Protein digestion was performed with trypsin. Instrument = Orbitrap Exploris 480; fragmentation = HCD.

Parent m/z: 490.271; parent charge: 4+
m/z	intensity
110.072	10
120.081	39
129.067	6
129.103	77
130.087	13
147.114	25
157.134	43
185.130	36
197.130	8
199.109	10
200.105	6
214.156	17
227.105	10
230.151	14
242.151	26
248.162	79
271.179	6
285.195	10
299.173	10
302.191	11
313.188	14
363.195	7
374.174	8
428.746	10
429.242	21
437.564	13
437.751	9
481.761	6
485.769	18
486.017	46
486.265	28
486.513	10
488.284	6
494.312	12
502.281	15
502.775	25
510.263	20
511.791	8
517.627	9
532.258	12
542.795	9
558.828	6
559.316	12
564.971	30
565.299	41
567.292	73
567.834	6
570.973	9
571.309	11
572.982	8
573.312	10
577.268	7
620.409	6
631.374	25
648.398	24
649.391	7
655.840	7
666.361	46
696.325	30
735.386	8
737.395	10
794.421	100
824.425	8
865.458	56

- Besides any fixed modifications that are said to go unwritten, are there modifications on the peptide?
  None.

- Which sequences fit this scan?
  {"QILRHPEFIKGEFDTK": "99%"}

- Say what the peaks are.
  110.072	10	immonium H
120.081	39	immonium F
129.067	6	n/a
129.103	77	y1-H2O
130.087	13	y1-NH3
147.114	25	y1
157.134	43	n/a
185.130	36	n/a
197.130	8	n/a
199.109	10	PE-CO internal
200.105	6	n/a
214.156	17	a2
227.105	10	PE internal
230.151	14	y2-H2O
242.151	26	b2
248.162	79	y2
271.179	6	n/a
285.195	10	n/a
299.173	10	n/a
302.191	11	n/a
313.188	14	n/a
363.195	7	y3
374.174	8	PEF internal
428.746	10	b7-H2O++
429.242	21	b7-NH3++
437.564	13	y11+++
437.751	9	b7++
481.761	6	n/a
485.769	18	p-H2O++++
486.017	46	p-NH3++++
486.265	28	p-NH3++++ iso1
486.513	10	p-NH3++++ iso2
488.284	6	n/a
494.312	12	b4-NH3
502.281	15	b8-H2O++
502.775	25	b8-NH3++
510.263	20	y4
511.791	8	n/a
517.627	9	n/a
532.258	12	n/a
542.795	9	y9++
558.828	6	b9-H2O++
559.316	12	b9-NH3++
564.971	30	n/a
565.299	41	n/a
567.292	73	n/a
567.834	6	b9++
570.973	9	b14+++
571.309	11	b14+++ iso1
572.982	8	y14+++
573.312	10	y14+++ iso1
577.268	7	n/a
620.409	6	a5
631.374	25	b5-NH3
648.398	24	b5
649.391	7	n/a
655.840	7	y11++
666.361	46	n/a
696.325	30	y6
735.386	8	n/a
737.395	10	n/a
794.421	100	n/a
824.425	8	y7
865.458	56	n/a
Apparently also in the isolation window: IAGAVGFSTR (2+), giving b2 185.130, b4 313.188, y5 567.292, y6 666.361, y7 737.395, y8 794.421, y9 865.458